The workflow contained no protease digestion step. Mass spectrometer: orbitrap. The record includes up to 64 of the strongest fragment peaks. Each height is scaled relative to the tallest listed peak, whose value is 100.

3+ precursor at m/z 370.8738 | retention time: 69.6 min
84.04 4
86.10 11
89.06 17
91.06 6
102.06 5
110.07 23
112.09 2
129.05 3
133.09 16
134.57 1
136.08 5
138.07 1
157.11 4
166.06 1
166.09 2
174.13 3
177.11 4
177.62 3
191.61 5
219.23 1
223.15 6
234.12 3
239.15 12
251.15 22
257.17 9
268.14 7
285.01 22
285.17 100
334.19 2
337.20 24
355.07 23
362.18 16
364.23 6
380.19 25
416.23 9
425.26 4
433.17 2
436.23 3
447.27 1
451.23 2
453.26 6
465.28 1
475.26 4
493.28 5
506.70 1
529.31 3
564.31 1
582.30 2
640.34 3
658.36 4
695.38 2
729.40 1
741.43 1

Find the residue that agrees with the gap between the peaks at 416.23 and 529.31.
Peak-to-peak difference 113.08; matches leucine or isoleucine (L/I), residue mass 113.08.

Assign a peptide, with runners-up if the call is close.
RQPAELHLF (prob. 99%)

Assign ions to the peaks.
immonium E-18 = 84.04 | immonium L/I = 86.10 | immonium E = 102.06 | immonium H = 110.07 | immonium R-17 = 112.09 | b2-17^2+ = 134.57 | y1 = 166.09 | b3^2+ = 191.61 | internal-LH-28 = 223.15 | internal-LH = 251.15 | a2 = 257.17 | b2-17 = 268.14 | b2 = 285.17 | internal-ELH-18 = 362.18 | internal-LHL = 364.23 | internal-ELH = 380.19 | y3 = 416.23 | a4 = 425.26 | b4-17 = 436.23 | internal-AELH = 451.23 | b4 = 453.26 | internal-ELHL = 493.28 | y4 = 529.31 | b5 = 582.30 | y5-18 = 640.34 | y5 = 658.36 | b6 = 695.38 | y6 = 729.40

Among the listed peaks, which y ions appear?
y1, y3, y4, y5 and y6.

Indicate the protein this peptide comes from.
85/88 kDa calcium-independent phospholipase A2 (PLA2G6, O60733), residues 591 to 599.

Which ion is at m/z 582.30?
Identity of m/z 582.30: b5 - the first 5 residues (RQPAE), charge 1+.

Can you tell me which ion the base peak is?
That's b2 at m/z 285.17, in other words the first 2 residues (RQ), charge 1+.